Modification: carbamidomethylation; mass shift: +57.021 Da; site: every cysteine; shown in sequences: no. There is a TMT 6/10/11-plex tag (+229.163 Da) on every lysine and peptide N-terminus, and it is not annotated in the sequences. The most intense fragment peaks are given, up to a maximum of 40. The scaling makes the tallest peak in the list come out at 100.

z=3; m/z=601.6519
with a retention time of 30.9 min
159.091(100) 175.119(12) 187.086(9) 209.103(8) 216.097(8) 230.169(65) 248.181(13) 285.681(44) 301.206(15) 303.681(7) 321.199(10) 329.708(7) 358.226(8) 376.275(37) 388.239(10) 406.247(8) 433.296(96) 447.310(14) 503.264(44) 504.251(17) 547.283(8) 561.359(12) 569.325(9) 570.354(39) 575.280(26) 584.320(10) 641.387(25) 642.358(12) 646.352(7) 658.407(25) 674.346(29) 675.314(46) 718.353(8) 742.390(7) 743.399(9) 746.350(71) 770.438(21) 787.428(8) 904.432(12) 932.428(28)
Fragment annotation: y1 376.275; y2 447.310; y3 561.359; y4 658.407; y4 2+ 329.708; b3 575.280; b4 674.346; b5 787.428; y4-NH3 641.387; a3 547.283; a4 646.352; whole tag 230.169
Candidate: CNAVINEDPNAK
Assignment confidence: high
Also possible: none found
Modifications: only the fixed ones; Elemental formula: C70[13C]8H129N19[15N]2O25S; Monoisotopic mass: 1801.9398 Da; Error: -3.3 ppm; Share of listed intensity explained: 28%; Cleavages seen: 7 of 11; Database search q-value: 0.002; Source protein: Kinesin-like protein KIF1B (KIF1B, O60333); Protein positions: 356-367; Observed mass: 1801.934 Da

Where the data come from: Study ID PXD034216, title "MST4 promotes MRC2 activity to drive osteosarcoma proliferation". The material is from Homo sapiens. The sample: strain: SaOS-2; material: osteosarcoma cells; tmt mix: MST4 overexpression and empty vector control, three replicates each. Proteolysis was carried out with trypsin. Fragmentation: HCD; instrument: Orbitrap Fusion.